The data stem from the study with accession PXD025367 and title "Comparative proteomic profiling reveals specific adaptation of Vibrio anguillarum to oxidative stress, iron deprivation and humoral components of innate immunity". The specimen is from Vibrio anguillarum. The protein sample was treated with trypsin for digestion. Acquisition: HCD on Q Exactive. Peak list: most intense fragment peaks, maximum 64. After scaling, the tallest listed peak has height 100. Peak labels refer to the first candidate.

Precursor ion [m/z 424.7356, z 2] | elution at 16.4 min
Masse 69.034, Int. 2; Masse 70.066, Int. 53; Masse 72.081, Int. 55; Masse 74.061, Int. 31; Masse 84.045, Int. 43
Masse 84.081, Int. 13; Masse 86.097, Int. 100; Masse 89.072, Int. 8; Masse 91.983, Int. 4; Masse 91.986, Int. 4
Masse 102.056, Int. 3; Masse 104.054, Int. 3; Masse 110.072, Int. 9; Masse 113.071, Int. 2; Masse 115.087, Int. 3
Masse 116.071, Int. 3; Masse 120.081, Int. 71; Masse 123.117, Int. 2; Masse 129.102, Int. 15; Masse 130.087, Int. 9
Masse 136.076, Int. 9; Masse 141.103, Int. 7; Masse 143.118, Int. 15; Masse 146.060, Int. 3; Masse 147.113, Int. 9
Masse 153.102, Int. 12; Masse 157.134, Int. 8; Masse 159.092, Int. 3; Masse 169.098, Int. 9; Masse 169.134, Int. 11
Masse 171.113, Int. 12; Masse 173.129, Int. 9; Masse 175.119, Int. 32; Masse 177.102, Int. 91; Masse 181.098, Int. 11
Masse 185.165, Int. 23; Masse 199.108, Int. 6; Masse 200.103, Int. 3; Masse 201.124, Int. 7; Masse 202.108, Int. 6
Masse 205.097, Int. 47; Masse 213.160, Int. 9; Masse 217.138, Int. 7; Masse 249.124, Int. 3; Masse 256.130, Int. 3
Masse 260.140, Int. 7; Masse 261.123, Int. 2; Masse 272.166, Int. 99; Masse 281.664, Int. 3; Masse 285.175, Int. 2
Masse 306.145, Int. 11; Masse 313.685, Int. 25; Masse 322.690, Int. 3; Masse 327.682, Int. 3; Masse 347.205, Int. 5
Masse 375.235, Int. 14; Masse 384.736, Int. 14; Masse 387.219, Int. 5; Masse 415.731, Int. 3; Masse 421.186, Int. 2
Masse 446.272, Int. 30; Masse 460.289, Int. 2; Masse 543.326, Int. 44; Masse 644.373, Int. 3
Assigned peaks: 175.12 [y1 +R], 375.24 [y3 +SI], 446.27 [y4 +A], 543.33 [y5 +P], 272.17 [y5++], 644.37 [y6 +T], 322.69 [y6++], 205.10 [b2 +GF], 306.15 [b3 +T], 313.69 [y6-H2O++], 387.22 [y7-H2O++], 177.10 [a2], 415.73 [precursor-H2O++], 141.10 [int(PA-CO)], 169.10 [int(PA)], 171.11 [int(TP-CO)], 173.13 [int(SI-CO)], 181.10 [int(TP-H2O)], 199.11 [int(TP)], 201.12 [int(SI)], 249.12 [int(FT)], 256.13 [int(PAS)], 70.07 [Imm-P], 74.06 [Imm-T], 86.10 [Imm-L/I], 120.08 [Imm-F]
Peptide: GFTPASIR
P(correct): 98%
Elemental formula: C38H61N11O11
Calculated monoisotopic mass: 847.4552 Da
Precursor mass error: +1.7 ppm
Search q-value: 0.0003
Source protein: Glutamine--tRNA ligase (glnS, A0AAW4BDL4)
Protein positions: 301-308
Species: Vibrio anguillarum
Observed mass: 847.457 Da